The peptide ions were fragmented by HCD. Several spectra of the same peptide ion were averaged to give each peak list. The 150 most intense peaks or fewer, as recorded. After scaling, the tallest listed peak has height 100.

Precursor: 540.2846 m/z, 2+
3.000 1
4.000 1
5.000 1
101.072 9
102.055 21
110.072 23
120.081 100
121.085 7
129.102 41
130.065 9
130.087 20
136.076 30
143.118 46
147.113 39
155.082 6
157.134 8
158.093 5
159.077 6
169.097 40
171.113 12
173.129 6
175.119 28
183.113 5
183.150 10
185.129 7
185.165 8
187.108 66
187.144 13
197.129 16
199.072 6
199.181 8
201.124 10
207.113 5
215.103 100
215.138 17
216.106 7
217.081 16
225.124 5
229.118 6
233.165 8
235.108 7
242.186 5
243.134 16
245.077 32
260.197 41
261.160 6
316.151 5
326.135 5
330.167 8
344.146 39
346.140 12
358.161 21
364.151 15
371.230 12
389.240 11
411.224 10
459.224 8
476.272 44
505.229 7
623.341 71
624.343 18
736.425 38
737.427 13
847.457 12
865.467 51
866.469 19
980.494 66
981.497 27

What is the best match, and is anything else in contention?
  VDELFSELK (confidence 99%)

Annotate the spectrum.
immonium E: 102.055
immonium F: 120.081
immonium F 13C: 121.085
y(1)-H2O: 129.102
y(1)-NH3: 130.087
y(1): 147.113
a(2): 187.108
internal-SE-H2O: 199.072
internal-FS-CO: 207.113
b(2): 215.103
internal-EL-CO: 215.138
b(2) 13C: 216.106
internal-SE: 217.081
internal-EL-H2O: 225.124
internal-LF-CO: 233.165
internal-FS: 235.108
y(2)-H2O: 242.186
internal-EL: 243.134
internal-DE: 245.077
y(2): 260.197
internal-LF: 261.160
a(3): 316.151
b(3)-H2O: 326.135
internal-SEL: 330.167
b(3): 344.146
internal-FSE-H2O: 346.140
internal-DEL: 358.161
internal-FSE: 364.151
y(3)-H2O: 371.230
y(3): 389.240
y(4): 476.272
internal-DELF: 505.229
y(5): 623.341
y(5) 13C: 624.343
y(6): 736.425
y(6) 13C: 737.427
y(7)-H2O: 847.457
y(7): 865.467
y(7) 13C: 866.469
y(8): 980.494
y(8) 13C: 981.497

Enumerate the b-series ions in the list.
b2 and b3.

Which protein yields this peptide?
Transcription-repair-coupling factor (mfd, P30958), residues 324 to 332.

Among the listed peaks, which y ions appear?
y1, y2, y3, y4, y5, y6, y7 and y8.